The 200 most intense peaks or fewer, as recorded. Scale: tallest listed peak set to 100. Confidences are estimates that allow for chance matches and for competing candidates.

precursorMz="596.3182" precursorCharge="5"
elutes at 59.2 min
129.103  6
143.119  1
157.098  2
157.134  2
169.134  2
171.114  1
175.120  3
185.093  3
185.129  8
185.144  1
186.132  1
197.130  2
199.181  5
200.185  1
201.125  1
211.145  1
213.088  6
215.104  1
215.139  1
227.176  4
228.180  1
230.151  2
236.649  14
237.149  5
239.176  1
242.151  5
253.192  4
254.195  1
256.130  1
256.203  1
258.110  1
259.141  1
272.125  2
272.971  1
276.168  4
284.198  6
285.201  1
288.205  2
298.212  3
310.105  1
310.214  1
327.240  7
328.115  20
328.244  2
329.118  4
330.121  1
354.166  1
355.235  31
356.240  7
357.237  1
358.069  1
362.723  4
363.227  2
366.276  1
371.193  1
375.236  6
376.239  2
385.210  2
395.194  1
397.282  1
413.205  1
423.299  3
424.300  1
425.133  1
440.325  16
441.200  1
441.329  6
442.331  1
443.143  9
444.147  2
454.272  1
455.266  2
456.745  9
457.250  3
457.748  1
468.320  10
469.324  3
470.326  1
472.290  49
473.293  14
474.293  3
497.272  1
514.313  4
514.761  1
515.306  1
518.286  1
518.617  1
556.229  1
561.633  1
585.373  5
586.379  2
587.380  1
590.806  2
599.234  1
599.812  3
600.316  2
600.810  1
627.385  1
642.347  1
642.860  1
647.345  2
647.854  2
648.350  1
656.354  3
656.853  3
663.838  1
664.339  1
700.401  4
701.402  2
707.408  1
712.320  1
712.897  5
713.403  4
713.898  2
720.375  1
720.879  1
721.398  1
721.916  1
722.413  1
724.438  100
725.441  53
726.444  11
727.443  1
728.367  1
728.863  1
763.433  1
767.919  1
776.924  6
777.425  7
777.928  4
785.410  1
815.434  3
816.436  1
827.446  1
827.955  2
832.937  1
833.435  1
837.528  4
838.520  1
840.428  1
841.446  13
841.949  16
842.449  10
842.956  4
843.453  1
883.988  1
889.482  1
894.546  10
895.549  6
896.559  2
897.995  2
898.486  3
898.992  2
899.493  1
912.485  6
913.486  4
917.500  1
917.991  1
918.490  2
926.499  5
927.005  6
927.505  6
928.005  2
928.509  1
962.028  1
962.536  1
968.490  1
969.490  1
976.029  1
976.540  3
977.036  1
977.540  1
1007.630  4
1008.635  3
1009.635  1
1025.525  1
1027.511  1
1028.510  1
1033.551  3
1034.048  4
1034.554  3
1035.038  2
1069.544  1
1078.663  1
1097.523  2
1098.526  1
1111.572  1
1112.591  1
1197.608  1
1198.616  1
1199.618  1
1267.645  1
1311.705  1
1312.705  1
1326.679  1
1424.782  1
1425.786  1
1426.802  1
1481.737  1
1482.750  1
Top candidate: LLETKPEYHSLLQELGVDPDDLPVTR [near certain]
PTMs: none; Mass error: +3.4 ppm; Organism: Homo sapiens; Measured neutral mass: 2976.555 Da; Order taken from the database: E3-S10
Identified fragments: 175.120 -> y1, 199.181 -> a2, 200.185 -> a2 isotope, 227.176 -> b2, 228.180 -> b2 isotope, 236.649 -> y4++, 237.149 -> y4++ isotope, 259.141 -> y2-NH3, 272.125 -> GVD internal, 276.168 -> y2, 310.214 -> LPV internal, 328.115 -> DPD internal, 329.118 -> DPD internal isotope, 330.121 -> DPD internal 2nd isotope, 355.235 -> LLQ internal, 356.240 -> LLQ internal isotope, 371.193 -> LQE internal, 375.236 -> y3, 376.239 -> y3 isotope, 385.210 -> LGVD internal, 441.200 -> PDDL internal, 443.143 -> DPDD internal, 444.147 -> DPDD internal isotope, 455.266 -> y4-NH3, 456.745 -> y8++, 457.250 -> y8++ isotope, 457.748 -> y8++ 2nd isotope, 472.290 -> y4, 473.293 -> y4 isotope, 474.293 -> y4 2nd isotope, 518.286 -> b13+++, 518.617 -> b13+++ isotope, 585.373 -> y5, 586.379 -> y5 isotope, 587.380 -> y5 2nd isotope, 590.806 -> b10-H2O++, 599.812 -> b10++, 600.316 -> b10++ isotope, 647.345 -> b11-H2O++, 656.354 -> b11++, 656.853 -> b11++ isotope, 700.401 -> y6, 701.402 -> y6 isotope, 712.897 -> b12++, 713.403 -> b12++ isotope, 767.919 -> b13-H2O++, 776.924 -> b13++, 777.425 -> b13++ isotope, 777.928 -> b13++ 2nd isotope, 815.434 -> y7, 816.436 -> y7 isotope, 832.937 -> b14-NH3++, 833.435 -> b14-NH3++ isotope, 841.446 -> b14++, 841.949 -> b14++ isotope, 842.449 -> b14++ 2nd isotope, 842.956 -> b14++ 3rd isotope, 889.482 -> b15-NH3++, 897.995 -> b15++, 912.485 -> y8, 913.486 -> y8 isotope, 917.500 -> b16-H2O++, 917.991 -> b16-NH3++, 918.490 -> b16-NH3++ isotope, 926.499 -> b16++, 927.005 -> b16++ isotope, 927.505 -> b16++ 2nd isotope, 928.005 -> b16++ 3rd isotope, 976.029 -> b17++, 1027.511 -> y9, 1028.510 -> y9 isotope, 1033.551 -> b18++, 1034.048 -> b18++ isotope, 1034.554 -> b18++ 2nd isotope, 1198.616 -> b10, 1199.618 -> b10 isotope, 1311.705 -> b11, 1424.782 -> b12, 1425.786 -> b12 isotope

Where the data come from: In terms of species, the sample is from Homo sapiens. Protein digestion was performed with trypsin. The fragmentation method was HCD.